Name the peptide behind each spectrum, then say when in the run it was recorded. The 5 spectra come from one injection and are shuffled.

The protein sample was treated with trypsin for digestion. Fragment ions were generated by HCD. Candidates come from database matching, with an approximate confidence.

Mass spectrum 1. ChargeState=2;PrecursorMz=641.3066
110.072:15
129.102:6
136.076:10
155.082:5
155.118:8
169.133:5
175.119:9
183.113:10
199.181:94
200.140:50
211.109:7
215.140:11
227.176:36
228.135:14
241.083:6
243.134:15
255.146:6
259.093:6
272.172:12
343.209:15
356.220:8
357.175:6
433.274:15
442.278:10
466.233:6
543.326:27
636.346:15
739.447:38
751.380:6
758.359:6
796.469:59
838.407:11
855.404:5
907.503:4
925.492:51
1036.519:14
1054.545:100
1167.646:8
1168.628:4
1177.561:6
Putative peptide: NLESSDLNFSR (very high)
Fragment ions: 175.119 -> y1 | 200.140 -> a2 | 211.109 -> b2-NH3 | 228.135 -> b2 | 357.175 -> b3 | 636.346 -> y5 | 751.380 -> y6 | 838.407 -> y7
Likely co-fragmented peptide: IIEEGPVTVAPR (2+), giving 227.176 -> b2 | 272.172 -> y2 | 343.209 -> y3 | 356.220 -> b3 | 442.278 -> y4 | 543.326 -> y5 | 739.447 -> y7 | 796.469 -> y8 | 1167.646 -> y11
Eluted at 34.2 min

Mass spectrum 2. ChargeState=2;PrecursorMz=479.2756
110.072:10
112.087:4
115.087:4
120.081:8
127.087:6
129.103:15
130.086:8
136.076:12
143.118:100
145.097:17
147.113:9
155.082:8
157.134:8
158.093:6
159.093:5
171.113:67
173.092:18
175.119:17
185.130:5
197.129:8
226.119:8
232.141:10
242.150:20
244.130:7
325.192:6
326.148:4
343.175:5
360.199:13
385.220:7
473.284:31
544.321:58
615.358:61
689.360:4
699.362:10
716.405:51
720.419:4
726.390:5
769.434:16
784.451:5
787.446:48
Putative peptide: GLATAALQGR (very high)
Fragment ions: 112.087 -> R-NH3 immonium | 143.118 -> a2 | 145.097 -> AT-CO internal | 155.082 -> AT-H2O internal | 157.134 -> LA-CO internal | 158.093 -> y1-NH3 | 171.113 -> b2 | 173.092 -> AT internal | 175.119 -> y1 | 185.130 -> LA internal | 226.119 -> ATA-H2O internal | 232.141 -> y2 | 242.150 -> b3 | 244.130 -> ATA internal | 343.175 -> y3-NH3 | 360.199 -> y3 | 385.220 -> y8-H2O^2+ | 473.284 -> y4 | 544.321 -> y5 | 615.358 -> y6 | 716.405 -> y7 | 769.434 -> y8-H2O | 787.446 -> y8
Eluted at 25.8 min

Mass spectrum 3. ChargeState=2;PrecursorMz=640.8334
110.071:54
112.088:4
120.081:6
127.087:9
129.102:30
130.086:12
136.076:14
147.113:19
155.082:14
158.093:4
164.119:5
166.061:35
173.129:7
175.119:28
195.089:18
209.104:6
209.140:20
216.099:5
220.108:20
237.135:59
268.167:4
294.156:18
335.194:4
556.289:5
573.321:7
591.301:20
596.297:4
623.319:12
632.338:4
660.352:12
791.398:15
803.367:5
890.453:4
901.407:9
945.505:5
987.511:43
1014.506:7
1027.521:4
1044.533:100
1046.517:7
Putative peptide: VHGPVMSPAVMR (very high)
Fragment ions: 110.071 -> H immonium | 112.088 -> R-NH3 immonium | 127.087 -> GP-CO internal | 155.082 -> GP internal | 158.093 -> y1-NH3 | 175.119 -> y1 | 195.089 -> HG internal | 209.140 -> a2 | 237.135 -> b2 | 268.167 -> PAV internal | 294.156 -> b3 | 556.289 -> y5-NH3 | 573.321 -> y5 | 591.301 -> y11^2+ | 660.352 -> y6 | 791.398 -> y7 | 890.453 -> y8 | 987.511 -> y9 | 1027.521 -> y10-NH3 | 1044.533 -> y10
Eluted at 25.8 min

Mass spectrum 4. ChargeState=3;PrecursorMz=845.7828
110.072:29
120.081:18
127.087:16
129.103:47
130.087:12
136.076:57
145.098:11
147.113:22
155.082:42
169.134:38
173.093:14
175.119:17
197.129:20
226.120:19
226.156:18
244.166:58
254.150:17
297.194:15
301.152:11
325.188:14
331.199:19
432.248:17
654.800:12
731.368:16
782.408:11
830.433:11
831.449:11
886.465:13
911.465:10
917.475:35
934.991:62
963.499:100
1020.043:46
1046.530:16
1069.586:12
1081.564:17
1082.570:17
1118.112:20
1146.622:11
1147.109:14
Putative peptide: ATAGPVLGPPWQRPENGYLVTSPK (very high)
Fragment ions: 129.103 -> y1-H2O | 130.087 -> y1-NH3 | 136.076 -> Y immonium | 145.098 -> a2 | 147.113 -> y1 | 155.082 -> b2-H2O | 169.134 -> PV-CO internal | 173.093 -> b2 | 197.129 -> PV internal | 226.120 -> b3-H2O | 226.156 -> y2-H2O | 244.166 -> y2 | 254.150 -> GPV internal | 301.152 -> b4 | 325.188 -> AGPV internal | 331.199 -> y3 | 432.248 -> y4 | 886.465 -> y15^2+ | 934.991 -> y16^2+ | 963.499 -> y17^2+ | 1020.043 -> y18^2+ | 1069.586 -> y19^2+ | 1118.112 -> y20^2+ | 1146.622 -> y21^2+
Likely co-fragmented peptide: LSRPNVDELGYADSVSVEEIGGAR (3+), giving 175.119 -> y1 | 731.368 -> y7 | 911.465 -> b8 | 917.475 -> y9 | 1081.564 -> b10
Eluted at 46.9 min

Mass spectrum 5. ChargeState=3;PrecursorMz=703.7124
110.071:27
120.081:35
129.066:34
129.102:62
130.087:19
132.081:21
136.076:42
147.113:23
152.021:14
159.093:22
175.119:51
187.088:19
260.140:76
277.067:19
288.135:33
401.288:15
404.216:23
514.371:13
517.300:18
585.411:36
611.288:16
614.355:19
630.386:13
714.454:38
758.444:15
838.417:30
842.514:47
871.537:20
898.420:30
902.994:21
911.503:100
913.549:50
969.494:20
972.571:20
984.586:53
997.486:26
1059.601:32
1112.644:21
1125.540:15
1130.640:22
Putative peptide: TWGGRPENVQAAQEALLIR (very high)
Fragment ions: 159.093 -> W immonium | 175.119 -> y1 | 260.140 -> a2 | 288.135 -> b2 | 401.288 -> y3 | 514.371 -> y4 | 585.411 -> y5 | 714.454 -> y6 | 842.514 -> y7 | 898.420 -> b8 | 902.994 -> y17-NH3^2+ | 911.503 -> y17^2+ | 913.549 -> y8 | 969.494 -> a9 | 984.586 -> y9 | 997.486 -> b9 | 1112.644 -> y10 | 1125.540 -> b10
Eluted at 42.8 min